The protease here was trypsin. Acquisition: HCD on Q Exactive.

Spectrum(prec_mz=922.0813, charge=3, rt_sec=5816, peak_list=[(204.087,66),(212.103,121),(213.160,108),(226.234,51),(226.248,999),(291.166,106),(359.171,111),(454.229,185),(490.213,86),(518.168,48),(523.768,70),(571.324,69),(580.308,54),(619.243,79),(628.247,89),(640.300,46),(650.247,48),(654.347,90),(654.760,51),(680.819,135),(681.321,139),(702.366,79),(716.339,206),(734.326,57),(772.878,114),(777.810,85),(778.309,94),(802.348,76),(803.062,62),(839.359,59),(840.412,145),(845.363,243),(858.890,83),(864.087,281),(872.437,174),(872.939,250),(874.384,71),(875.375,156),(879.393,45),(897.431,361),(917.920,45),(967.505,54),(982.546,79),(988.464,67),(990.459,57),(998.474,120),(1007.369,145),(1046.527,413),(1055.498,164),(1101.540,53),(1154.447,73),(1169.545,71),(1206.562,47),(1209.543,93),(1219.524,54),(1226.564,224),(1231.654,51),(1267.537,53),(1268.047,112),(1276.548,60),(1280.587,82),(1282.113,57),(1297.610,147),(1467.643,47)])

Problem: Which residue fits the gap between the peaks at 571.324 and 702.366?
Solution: The separation is 131.042, consistent with methionine (M) at residue mass 131.040.

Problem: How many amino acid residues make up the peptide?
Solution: Its length is 27 residues.

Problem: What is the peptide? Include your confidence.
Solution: VIPNFMC[Carbamidomethyl]QGGDFTAGNGTGGESIYGSK
Probability correct: 99%

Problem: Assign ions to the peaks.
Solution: y9 (897.43), b7-NH3 (845.36), y13 (1226.56), y4 (454.23), y11 (1055.50), y14 (1297.61), y8 (840.41), y10 (998.47), y25-H2O++ M+1 (1268.05), int(PNF) (359.17), b2 (213.16), y3 (291.17), y13-NH3 (1209.54), y6 (654.35), int(PNFM) (490.21), y14-NH3 (1280.59), b6 (702.37), y12 (1169.55), b5 (571.32), y25++ (1276.55), b8 (990.46), b11 (1219.52), y25-H2O++ (1267.54), int(PNFMC[Carbamidomethyl]) (650.25), b13 (1467.64), y14-H2O++ (640.30), y19-NH3++ (879.39)

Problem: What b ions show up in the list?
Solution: b2, b5, b6, b8, b11 and b13.

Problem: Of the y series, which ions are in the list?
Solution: y3, y4, y6, y8, y9, y10, y11, y12, y13, y14 and y25.

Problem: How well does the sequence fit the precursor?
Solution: The calculated m/z comes out at 922.0829, for an error of -1.7 ppm.

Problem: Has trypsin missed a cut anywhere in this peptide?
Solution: No missed sites.